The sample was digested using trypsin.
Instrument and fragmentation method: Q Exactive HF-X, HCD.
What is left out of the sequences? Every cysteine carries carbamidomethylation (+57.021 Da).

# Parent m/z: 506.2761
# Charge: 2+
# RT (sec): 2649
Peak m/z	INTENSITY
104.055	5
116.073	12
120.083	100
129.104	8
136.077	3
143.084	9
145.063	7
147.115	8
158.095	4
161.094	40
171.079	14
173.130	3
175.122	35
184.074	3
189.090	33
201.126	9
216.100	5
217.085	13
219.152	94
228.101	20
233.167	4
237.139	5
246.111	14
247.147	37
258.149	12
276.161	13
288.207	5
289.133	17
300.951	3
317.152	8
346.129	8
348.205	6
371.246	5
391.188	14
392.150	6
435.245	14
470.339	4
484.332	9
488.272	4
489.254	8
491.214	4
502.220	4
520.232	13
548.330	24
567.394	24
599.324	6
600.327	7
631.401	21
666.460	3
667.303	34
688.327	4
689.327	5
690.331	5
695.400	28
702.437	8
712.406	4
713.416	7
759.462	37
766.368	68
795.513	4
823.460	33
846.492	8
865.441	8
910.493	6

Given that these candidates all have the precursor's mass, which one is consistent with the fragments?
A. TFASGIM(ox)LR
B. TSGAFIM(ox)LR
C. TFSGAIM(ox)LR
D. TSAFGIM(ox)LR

B; TSGAFIM(ox)LR. Matching b and y ions: 5 for A, 11 for B, 5 for C and 7 for D.

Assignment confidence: firm
Matched peaks: 104.055 [immonium M]; 120.083 [immonium F]; 158.095 [y1-NH3+]; 161.094 [a2+]; 171.079 [b2-H2O+]; 175.122 [y1+]; 189.090 [b2+]; 216.100 [SGA internal]; 228.101 [b3-H2O+]; 246.111 [b3+]; 288.207 [y2+]; 317.152 [b4+]; 348.205 [y5++]; 371.246 [y3-CH4SO+]; 435.245 [y3+]; 484.332 [y4-CH4SO+]; 548.330 [y4+]; 631.401 [y5-CH4SO+]; 695.400 [y5+]; 702.437 [y6-CH4SO+]; 759.462 [y7-CH4SO+]; 823.460 [y7+]; 846.492 [y8-CH4SO+]; 910.493 [y8+]